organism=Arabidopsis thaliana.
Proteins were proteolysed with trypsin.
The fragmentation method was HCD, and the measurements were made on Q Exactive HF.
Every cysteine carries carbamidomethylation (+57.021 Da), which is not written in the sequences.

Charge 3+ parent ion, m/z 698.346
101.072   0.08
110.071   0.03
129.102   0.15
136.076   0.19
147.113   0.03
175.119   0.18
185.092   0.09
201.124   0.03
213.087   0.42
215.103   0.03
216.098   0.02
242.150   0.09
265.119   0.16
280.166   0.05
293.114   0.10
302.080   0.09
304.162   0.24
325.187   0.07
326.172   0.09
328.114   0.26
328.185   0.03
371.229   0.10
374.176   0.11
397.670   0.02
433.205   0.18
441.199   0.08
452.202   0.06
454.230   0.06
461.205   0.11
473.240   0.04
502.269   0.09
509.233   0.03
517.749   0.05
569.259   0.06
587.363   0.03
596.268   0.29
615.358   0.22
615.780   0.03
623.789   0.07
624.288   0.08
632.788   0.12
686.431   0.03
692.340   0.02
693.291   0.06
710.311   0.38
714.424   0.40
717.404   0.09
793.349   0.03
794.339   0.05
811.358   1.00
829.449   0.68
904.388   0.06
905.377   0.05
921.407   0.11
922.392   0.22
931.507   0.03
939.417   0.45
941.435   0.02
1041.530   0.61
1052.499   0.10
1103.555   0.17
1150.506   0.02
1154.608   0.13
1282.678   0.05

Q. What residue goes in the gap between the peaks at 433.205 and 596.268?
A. The spacing comes out at 163.063. That corresponds to tyrosine (Y), residue mass 163.063.

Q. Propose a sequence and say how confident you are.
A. KLEMLVDPDLQTNYEER
Estimated probability: 0.99

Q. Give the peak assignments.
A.
175.119 → y1
304.162 → y2
433.205 → y3
596.268 → y4
710.311 → y5
811.358 → y6
939.417 → y7
1052.499 → y8
632.788 → y10²⁺
371.229 → b3
502.269 → b4
615.358 → b5
714.424 → b6
829.449 → b7
1041.530 → b9
1154.608 → b10
1282.678 → b11
793.349 → y6-H2O
794.339 → y6-NH3
397.670 → y6-NH3²⁺
921.407 → y7-H2O
922.392 → y7-NH3
461.205 → y7-H2O²⁺
517.749 → y8-H2O²⁺
1150.506 → y9-NH3
623.789 → y10-H2O²⁺
587.363 → a5
686.431 → a6
692.340 → prec-H2O³⁺
185.092 → internal DP-CO
213.087 → internal DP
215.103 → internal VD
216.098 → internal TN
242.150 → internal LQ
265.119 → internal YE-CO
293.114 → internal YE
326.172 → internal PDL
328.114 → internal DPD
328.185 → internal LVD
374.176 → internal LEM
441.199 → internal DPDL
454.230 → internal PDLQ
473.240 → internal EMLV
101.072 → imm Q
136.076 → imm Y
624.288 → y10-H2O²⁺ isotope

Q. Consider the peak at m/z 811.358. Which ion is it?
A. The peak at m/z 811.358 is the ion y6, which here means the last 6 residues (TNYEER), charge 1+.

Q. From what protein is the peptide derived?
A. Somatic embryogenesis receptor kinase 1 (SERK1, Q94AG2), residues 530 to 546 (shared; other genes: 1).

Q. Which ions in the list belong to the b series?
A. b3, b4, b5, b6, b7, b9, b10 and b11.